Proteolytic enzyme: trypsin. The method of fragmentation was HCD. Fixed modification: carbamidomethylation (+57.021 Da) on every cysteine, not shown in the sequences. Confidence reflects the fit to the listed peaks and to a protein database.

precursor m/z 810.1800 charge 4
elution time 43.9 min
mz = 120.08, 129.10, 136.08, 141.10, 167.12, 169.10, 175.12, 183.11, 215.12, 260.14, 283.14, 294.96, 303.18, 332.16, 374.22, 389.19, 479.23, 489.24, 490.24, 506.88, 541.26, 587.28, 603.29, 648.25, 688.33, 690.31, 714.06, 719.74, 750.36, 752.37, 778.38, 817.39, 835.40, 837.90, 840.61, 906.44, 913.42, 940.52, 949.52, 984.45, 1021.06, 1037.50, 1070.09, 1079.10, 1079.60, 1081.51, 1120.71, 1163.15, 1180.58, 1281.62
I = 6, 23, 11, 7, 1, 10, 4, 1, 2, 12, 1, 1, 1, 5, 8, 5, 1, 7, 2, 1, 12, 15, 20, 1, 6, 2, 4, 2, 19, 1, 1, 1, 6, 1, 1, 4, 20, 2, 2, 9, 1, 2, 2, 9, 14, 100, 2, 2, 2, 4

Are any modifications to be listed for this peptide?
No, none.

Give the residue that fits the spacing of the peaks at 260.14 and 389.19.
Delta = 129.05; match: glutamate (E) (residue mass 129.04).

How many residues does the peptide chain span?
Its length is 29 residues.

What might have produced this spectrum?
MKETAEAYLGKKVTHAVVTVPAYFNDAQR, probability 99%

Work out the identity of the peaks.
immonium F (120.08); immonium Y (136.08); internal PA-CO (141.10); internal PA (169.10); y1 (175.12); b2 (260.14); y2 (303.18); internal PAY (332.16); y3 (374.22); b3 (389.19); internal PAYF (479.23); y4 (489.24); b4 (490.24); y9++ (541.26); y5 (603.29); b6 (690.31); b20+++ (719.74); y6 (750.36); y7 (913.42); y8 (984.45); b19-NH3++ (1021.06); b9 (1037.50); b20-H2O++ (1070.09); b20++ (1079.10); b20++ isotope (1079.60); y9 (1081.51); b22++ (1163.15); y10 (1180.58); y11 (1281.62)

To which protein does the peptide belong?
Endoplasmic reticulum chaperone BiP (HSPA5, P11021), residues 153 to 181.